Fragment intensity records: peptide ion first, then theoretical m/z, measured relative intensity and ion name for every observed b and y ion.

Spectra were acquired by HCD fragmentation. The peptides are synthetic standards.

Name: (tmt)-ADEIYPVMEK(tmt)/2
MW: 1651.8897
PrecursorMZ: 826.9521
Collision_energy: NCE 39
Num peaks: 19
301.207 13 b1
376.276 38 y1
416.234 61 b2
416.744 1 y5 2+
505.318 19 y2
545.277 100 b3
636.359 27 y3
658.361 57 b4
735.427 5 y4
821.424 35 b5
832.480 53 y5
918.477 6 b6
995.543 14 y6
1017.545 7 b7
1108.627 2 y7
1148.586 2 b8
1237.670 2 y8
1277.629 2 b9
1352.697 1 y9

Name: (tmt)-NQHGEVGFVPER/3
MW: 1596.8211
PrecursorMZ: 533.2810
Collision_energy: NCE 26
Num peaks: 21
175.119 8 y1
305.169 21 b3 2+
333.680 26 b4 2+
398.201 100 b5 2+
401.214 19 y3
402.224 4 y7 2+
447.735 57 b6 2+
472.272 12 b2
476.246 31 b7 2+
500.283 10 y4
549.780 20 b8 2+
563.786 4 y10 2+
599.314 17 b9 2+
609.331 10 b3
647.351 13 y5
704.373 63 y6
712.362 3 b11 2+
795.395 4 b5
803.441 32 y7
932.484 9 y8
989.505 20 y9

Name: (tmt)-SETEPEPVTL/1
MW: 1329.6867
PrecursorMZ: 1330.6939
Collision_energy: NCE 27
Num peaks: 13
317.202 2 b1
429.271 12 y4
446.245 10 b2
547.292 11 b3
655.366 20 y6
676.335 100 b4
773.388 6 b5
784.409 1 y7
885.456 2 y8
902.430 89 b6
999.483 5 b7
1098.552 39 b8
1199.599 17 b9

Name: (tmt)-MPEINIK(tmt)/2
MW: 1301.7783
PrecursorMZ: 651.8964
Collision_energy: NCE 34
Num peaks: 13
361.211 100 b1
376.276 30 y1
458.263 2 b2
471.795 8 y6 2+
489.360 12 y2
587.306 13 b3
603.403 18 y3
700.390 6 b4
716.487 15 y4
814.433 8 b5
845.529 3 y5
927.517 5 b6
942.582 67 y6

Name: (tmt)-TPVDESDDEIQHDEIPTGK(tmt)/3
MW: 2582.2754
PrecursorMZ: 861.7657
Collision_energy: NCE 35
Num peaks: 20
331.218 24 b1
376.276 22 y1
433.297 13 y2
527.339 8 b3
534.345 7 y3
563.309 3 y8 2+
631.398 100 y4
642.366 19 b4
744.482 8 y5
771.409 8 b5
858.441 5 b6
873.524 8 y6
920.408 12 b14 2+
973.468 8 b7
988.551 13 y7
1088.495 18 b8
1125.610 7 y8
1217.537 27 b9
1330.621 12 b10
1458.680 10 b11

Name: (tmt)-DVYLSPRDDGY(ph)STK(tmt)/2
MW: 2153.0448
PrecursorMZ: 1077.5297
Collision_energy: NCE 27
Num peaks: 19
345.197 37 b1
376.276 23 y1
444.266 18 b2
564.355 9 y3
607.329 18 b3
717.827 8 y10 2+
720.413 29 b4
774.369 6 y11 2+
807.445 32 b5
855.901 9 y12 2+
864.407 84 y5
905.435 100 y13 2+
979.434 49 y6
1094.460 11 y7
1175.626 27 b8
1290.653 46 b9
1347.614 13 y9
1434.646 10 y10
1809.862 6 y13

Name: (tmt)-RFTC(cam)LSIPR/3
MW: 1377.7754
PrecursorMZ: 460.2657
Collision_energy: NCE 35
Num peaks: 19
175.119 37 y1
193.639 14 b1 2+
267.173 2 b2 2+
272.172 39 y2
317.697 4 b3 2+
385.256 16 y3
397.713 16 b4 2+
454.255 41 b5 2+
472.288 100 y4
497.771 85 b6 2+
554.313 36 b7 2+
585.372 39 y5
602.839 6 b8 2+
634.387 5 b3
745.403 14 y6
846.450 6 y7
993.519 5 y8
994.534 14 b6
1107.618 3 b7

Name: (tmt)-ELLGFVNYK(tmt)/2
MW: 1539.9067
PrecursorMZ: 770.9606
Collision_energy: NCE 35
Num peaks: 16
359.213 100 b1
376.276 45 y1
472.297 75 b2
539.339 28 y2
585.381 46 b3
642.402 28 b4
653.382 35 y3
752.450 20 y4
789.471 25 b5
888.539 15 b6
899.519 8 y5
956.540 30 y6
1002.582 9 b7
1069.624 13 y7
1165.646 4 b8
1182.708 8 y8

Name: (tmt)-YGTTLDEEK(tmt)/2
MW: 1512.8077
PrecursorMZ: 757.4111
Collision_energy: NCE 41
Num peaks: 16
376.276 100 y1
393.234 80 b1
450.255 53 b2
505.318 56 y2
551.303 52 b3
634.361 100 y3
652.350 54 b4
749.388 38 y4
765.434 17 b5
862.472 26 y5
880.461 96 b6
963.520 16 y6
1009.504 22 b7
1064.567 7 y7
1121.589 24 y8
1138.547 11 b8

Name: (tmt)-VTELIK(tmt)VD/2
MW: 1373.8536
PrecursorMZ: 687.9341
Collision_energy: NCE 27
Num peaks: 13
329.239 40 b1
408.773 2 y5 2+
430.286 7 b2
559.329 15 b3
571.881 51 b6 2+
590.371 16 y3
621.415 100 b7 2+
672.413 14 b4
703.455 13 y4
785.497 11 b5
816.539 17 y5
945.582 4 y6
1046.630 21 y7

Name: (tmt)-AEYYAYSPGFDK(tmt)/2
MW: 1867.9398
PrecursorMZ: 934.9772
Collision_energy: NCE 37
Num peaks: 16
301.207 33 b1
376.276 100 y1
430.250 69 b2
491.303 14 y2
593.313 41 b3
638.371 6 y3
695.393 5 y4
756.377 33 b4
792.445 47 y5
827.414 33 b5
879.477 18 y6
990.477 15 b6
1042.541 8 y7
1077.509 11 b7
1113.578 6 y8
1276.641 2 y9

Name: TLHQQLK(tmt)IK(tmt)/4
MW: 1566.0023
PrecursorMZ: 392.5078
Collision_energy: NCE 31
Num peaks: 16
215.139 3 b2
240.632 2 b4 2+
304.661 5 b5 2+
352.198 14 b3
361.203 1 b6 2+
376.276 85 y1
423.812 100 y3 2+
451.631 17 y7 3+
480.257 10 b4
480.355 24 y4 2+
489.360 48 y2
539.832 10 b7 2+
544.384 16 y5 2+
608.315 22 b5
608.413 27 y6 2+
721.399 1 b6

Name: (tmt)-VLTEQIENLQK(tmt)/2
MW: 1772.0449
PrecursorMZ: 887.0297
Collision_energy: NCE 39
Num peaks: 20
329.239 100 b1
376.276 58 y1
442.323 54 b2
504.334 41 y2
543.370 29 b3
617.418 21 y3
672.413 33 b4
731.461 29 y4
800.472 51 b5
860.504 29 y5
913.556 22 b6
973.588 13 y6
1042.598 21 b7
1101.646 11 y7
1156.641 18 b8
1230.689 9 y8
1269.725 9 b9
1331.737 12 y9
1397.784 3 b10
1444.821 12 y10

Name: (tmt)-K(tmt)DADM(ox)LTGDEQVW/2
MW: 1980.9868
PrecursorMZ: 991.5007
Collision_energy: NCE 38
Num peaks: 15
205.097 96 y1
304.166 38 y2
574.823 38 b6 2+
587.428 35 b1
625.347 27 b7 2+
653.857 12 b8 2+
702.455 54 b2
711.371 100 b9 2+
773.492 12 b3
775.892 54 b10 2+
839.922 27 b11 2+
888.519 81 b4
1035.554 8 b5
1148.639 8 b6
1421.735 4 b9